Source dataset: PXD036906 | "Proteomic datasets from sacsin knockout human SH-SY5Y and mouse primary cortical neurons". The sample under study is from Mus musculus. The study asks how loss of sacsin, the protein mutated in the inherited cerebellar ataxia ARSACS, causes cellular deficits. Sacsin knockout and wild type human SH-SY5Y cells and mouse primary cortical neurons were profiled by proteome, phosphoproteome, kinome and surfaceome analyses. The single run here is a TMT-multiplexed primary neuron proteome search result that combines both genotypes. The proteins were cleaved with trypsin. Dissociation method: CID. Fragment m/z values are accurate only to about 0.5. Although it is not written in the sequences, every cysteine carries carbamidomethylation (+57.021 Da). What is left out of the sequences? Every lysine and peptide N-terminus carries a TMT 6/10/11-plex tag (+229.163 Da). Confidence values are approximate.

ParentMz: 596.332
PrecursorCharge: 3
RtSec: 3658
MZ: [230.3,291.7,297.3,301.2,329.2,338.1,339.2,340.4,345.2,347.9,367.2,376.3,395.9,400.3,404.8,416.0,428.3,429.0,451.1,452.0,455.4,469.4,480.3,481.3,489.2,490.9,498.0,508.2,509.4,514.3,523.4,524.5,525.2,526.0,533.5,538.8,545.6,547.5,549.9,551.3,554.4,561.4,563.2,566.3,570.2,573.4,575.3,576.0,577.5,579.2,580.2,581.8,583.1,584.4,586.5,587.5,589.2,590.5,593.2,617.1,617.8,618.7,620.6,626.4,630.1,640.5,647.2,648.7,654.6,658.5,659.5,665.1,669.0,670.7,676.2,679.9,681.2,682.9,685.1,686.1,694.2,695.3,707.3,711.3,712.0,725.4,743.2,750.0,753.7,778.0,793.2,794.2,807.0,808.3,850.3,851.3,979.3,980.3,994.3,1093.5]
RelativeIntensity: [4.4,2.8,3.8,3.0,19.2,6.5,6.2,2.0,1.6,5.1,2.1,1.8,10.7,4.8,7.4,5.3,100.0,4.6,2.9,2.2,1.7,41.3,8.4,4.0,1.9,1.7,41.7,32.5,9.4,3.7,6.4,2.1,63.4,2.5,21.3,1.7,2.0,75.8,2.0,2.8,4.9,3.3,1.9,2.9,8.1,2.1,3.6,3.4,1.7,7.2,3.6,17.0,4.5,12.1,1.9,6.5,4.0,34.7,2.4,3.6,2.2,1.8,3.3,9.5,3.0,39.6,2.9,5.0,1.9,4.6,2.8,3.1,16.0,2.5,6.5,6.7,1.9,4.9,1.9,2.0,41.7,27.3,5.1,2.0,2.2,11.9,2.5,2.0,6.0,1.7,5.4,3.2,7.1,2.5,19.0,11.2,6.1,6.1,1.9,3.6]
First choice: HILSQEGVWGLYR
Conf.: confident
PTMs: only the fixed ones | Explained intensity: 45% | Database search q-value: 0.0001 | From protein: Mitochondrial adenyl nucleotide antiporter SLC25A23 (Slc25a23, Q6GQS1) | Location: 423-435 | Observed mass: 1785.974 Da | Order not shown by the fragments: Y12-R13
Labelled peaks: {"547.5": "b8++", "498.0": "b7++", "694.2": "y5", "469.4": "b6++", "640.5": "b9++", "590.5": "precursor-H2O+++", "508.2": "y4", "850.3": "y7", "669.0": "b10++", "725.4": "b11++", "851.3": "y7 13C", "395.9": "b5-H2O++", "509.4": "y4 13C", "480.3": "b2", "338.1": "y2", "979.3": "y8", "554.4": "y9++", "575.3": "b3-H2O", "1093.5": "b8", "451.1": "y3", "808.3": "b5", "593.2": "b3", "367.2": "b1"}